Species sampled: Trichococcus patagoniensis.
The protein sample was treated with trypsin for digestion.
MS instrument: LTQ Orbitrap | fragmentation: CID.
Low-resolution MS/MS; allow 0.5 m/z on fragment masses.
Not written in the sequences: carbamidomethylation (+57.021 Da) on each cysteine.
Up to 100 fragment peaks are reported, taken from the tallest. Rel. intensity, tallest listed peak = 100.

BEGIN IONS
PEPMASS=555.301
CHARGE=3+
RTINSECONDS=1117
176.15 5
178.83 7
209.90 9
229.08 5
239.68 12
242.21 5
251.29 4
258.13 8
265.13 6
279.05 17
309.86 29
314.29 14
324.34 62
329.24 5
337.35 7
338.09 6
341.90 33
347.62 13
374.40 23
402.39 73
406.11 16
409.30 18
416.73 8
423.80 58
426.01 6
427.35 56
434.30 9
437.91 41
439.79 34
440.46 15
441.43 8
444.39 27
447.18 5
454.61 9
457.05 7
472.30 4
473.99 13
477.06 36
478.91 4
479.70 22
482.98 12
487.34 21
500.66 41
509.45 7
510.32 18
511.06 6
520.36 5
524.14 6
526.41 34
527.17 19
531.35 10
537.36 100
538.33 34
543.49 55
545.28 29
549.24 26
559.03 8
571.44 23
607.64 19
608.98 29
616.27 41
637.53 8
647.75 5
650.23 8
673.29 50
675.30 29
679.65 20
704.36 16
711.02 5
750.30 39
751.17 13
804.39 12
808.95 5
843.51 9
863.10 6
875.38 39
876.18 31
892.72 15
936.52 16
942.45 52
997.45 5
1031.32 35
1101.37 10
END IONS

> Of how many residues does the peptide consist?
Its length is 15 residues.

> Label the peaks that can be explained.
545.28 -> y4, 616.27 -> y5 +A, 673.29 -> y6 +G, 337.35 -> y6++, 843.51 -> y8 +AV, 543.49 -> y10++ +IE, 607.64 -> y11++ +Q, 704.36 -> y13++ +GH, 675.30 -> b6-NH3, 229.08 -> a2, 549.24 -> prec-H2O+++

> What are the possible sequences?
QQGHQIEAVGAELRK [99%]

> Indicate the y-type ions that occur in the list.
y4, y5, y6, y8, y10, y11 and y13.